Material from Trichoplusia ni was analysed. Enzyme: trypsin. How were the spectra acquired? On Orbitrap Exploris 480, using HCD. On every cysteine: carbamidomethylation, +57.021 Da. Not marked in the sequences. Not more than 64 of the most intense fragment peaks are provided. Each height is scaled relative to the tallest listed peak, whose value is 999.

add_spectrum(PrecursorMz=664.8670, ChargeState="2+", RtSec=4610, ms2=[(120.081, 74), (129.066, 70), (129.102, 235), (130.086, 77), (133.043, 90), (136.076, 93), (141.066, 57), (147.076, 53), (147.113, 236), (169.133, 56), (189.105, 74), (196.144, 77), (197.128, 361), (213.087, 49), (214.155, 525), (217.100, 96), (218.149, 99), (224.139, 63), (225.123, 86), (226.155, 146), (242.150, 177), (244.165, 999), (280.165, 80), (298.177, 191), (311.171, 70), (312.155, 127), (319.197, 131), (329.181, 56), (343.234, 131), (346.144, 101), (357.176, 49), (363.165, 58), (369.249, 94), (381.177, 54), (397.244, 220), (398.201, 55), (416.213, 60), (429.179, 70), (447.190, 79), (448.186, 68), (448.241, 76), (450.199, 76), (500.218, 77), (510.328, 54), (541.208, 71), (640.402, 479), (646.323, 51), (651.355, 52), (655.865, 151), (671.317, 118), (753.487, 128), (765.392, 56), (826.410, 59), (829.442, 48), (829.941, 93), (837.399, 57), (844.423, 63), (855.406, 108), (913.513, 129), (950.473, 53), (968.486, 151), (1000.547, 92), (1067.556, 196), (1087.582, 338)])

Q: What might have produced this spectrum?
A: QLSSCLPSIVPK (prob. 99%)

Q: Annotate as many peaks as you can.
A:
147.11 y(1)
244.17 y(2)
343.23 y(3)
640.40 y(6)
753.49 y(7)
913.51 y(8)
1000.55 y(9)
1087.58 y(10)
242.15 b(2)
329.18 b(3)
416.21 b(4)
129.10 y(1)-H2O
130.09 y(1)-NH3
226.16 y(2)-H2O
224.14 b(2)-H2O
225.12 b(2)-NH3
311.17 b(3)-H2O
312.16 b(3)-NH3
398.20 b(4)-H2O
671.32 b(6)-H2O
855.41 b(8)-H2O
968.49 b(9)-H2O
1067.56 b(10)-H2O
214.16 a(2)
655.87 prec-H2O^2
169.13 internal-VP-CO
197.13 internal-VP
280.17 internal-LPS-H2O
298.18 internal-LPS
397.24 internal-PSIV
448.19 internal-LSSC
133.04 Imm-C(cam)

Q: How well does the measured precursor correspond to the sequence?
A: Since the calculated m/z is 664.8658, the error works out to +1.9 ppm.

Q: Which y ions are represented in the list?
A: y1, y2, y3, y6, y7, y8, y9 and y10.